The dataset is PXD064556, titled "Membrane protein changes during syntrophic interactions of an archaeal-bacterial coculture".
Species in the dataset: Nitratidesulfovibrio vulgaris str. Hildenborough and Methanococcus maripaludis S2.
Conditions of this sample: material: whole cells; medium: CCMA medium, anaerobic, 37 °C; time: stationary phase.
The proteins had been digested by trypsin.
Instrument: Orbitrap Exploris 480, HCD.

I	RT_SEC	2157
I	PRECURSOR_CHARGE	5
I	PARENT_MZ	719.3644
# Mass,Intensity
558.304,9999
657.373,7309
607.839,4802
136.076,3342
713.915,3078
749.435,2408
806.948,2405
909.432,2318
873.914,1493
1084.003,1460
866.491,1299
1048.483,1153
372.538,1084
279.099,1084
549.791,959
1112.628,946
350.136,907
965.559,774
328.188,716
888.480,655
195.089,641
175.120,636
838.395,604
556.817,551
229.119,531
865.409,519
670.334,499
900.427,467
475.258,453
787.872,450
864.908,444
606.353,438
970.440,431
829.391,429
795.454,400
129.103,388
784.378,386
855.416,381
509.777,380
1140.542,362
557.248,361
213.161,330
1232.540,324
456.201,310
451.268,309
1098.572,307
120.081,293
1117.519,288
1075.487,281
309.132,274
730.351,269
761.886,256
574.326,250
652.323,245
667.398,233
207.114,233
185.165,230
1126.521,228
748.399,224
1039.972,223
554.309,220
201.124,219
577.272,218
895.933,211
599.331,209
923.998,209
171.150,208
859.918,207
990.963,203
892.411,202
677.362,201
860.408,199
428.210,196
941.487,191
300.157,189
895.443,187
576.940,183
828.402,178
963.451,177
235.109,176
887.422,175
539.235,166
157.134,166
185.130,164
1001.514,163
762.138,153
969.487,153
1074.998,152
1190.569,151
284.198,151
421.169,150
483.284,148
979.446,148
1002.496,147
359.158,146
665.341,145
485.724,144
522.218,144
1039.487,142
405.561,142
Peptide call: GHNFTLNADFDKVDTAAYDALVVPGGRAPEYIR
ID confidence: 99%
Other possibilities: n/a
Modifications: none | Chemical formula: C161H242N44O50 | Mass error: +3.1 ppm | Explained intensity: 83% | From protein: ThiJ/PfpI family protein (DVU_0995, Q72DD4) | Residues: 64-96 | Measured neutral mass: 3591.786 Da
Explained peaks:
558.304: y10^2+
657.373: y12^2+
607.839: y11^2+
136.076: Imm-Y
713.915: y13^2+
749.435: y14^2+
806.948: y15^2+
909.432: b17^2+
873.914: b16^2+
1084.003: b20^2+
1048.483: b19^2+
372.538: y10^3+
279.099: internal YD
549.791: y10-NH3^2+
350.136: internal AYD
888.480: y16^2+
195.089: b2
175.120: y1
838.395: b15^2+
865.409: b16-H2O^2+ 13C
670.334: b6
900.427: b17-H2O^2+
787.872: b14^2+
864.908: b16-H2O^2+
970.440: b9
829.391: b15-H2O^2+
784.378: b7
855.416: b8
509.777: y9^2+
1140.542: b21^2+
557.248: b5
213.161: internal LV
1232.540: b11
456.201: b4
451.268: y3
1098.572: y10-NH3
120.081: Imm-F
1117.519: b10
1075.487: b20-NH3^2+
309.132: b3
730.351: b13^2+
652.323: b6-H2O
207.114: internal AY-CO
185.165: internal LV-CO
748.399: y6
1039.972: b19-NH3^2+
599.331: y11-NH3^2+
923.998: y17^2+
990.963: b18^2+
677.362: y5
428.210: b8^2+
300.157: internal DAL
235.109: internal AY
539.235: b5-H2O
157.134: internal AL-CO
185.130: internal AL
1001.514: y9-NH3
1074.998: b20-H2O^2+
284.198: internal ALV
359.158: internal DTAA
485.724: b9^2+
405.561: y11^3+